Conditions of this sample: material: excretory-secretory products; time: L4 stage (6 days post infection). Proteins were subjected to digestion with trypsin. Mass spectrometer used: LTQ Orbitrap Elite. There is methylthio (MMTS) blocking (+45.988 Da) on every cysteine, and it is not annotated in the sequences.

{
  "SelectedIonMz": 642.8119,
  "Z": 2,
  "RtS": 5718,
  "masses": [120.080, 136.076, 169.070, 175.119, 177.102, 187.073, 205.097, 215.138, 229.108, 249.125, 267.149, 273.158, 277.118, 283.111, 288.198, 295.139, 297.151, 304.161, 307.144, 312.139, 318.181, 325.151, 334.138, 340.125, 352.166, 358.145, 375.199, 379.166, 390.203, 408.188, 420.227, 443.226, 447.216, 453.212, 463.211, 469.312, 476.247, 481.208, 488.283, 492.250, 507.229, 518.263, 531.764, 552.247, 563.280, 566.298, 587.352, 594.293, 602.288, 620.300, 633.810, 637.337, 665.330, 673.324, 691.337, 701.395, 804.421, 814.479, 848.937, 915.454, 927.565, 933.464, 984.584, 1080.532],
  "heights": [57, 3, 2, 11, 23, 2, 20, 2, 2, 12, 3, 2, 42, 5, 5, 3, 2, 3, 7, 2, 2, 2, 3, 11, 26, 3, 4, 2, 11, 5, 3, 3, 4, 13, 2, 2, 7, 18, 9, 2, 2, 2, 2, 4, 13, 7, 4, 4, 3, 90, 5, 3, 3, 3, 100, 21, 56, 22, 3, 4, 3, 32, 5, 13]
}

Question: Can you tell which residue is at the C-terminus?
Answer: Arginine (R).

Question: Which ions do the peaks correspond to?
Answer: 120.080: F immonium; 175.119: y1; 177.102: a2; 205.097: b2; 249.125: FE-CO internal; 277.118: FE internal; 304.161: y2; 352.166: b3; 375.199: y3; 390.203: FEL internal; 453.212: a4; 476.247: y4; 481.208: b4; 531.764: y10-H2O^2; 563.280: y5; 566.298: a5; 594.293: b5; 602.288: y6-H2O; 620.300: y6; 633.810: p-H2O^2; 637.337: a6; 665.330: b6; 673.324: y7-H2O; 691.337: y7; 804.421: y8; 915.454: y9-H2O; 933.464: y9; 1080.532: y10

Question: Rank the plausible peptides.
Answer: GFFELAGSTAER
Estimated confidence: 99%
Not ruled out: none found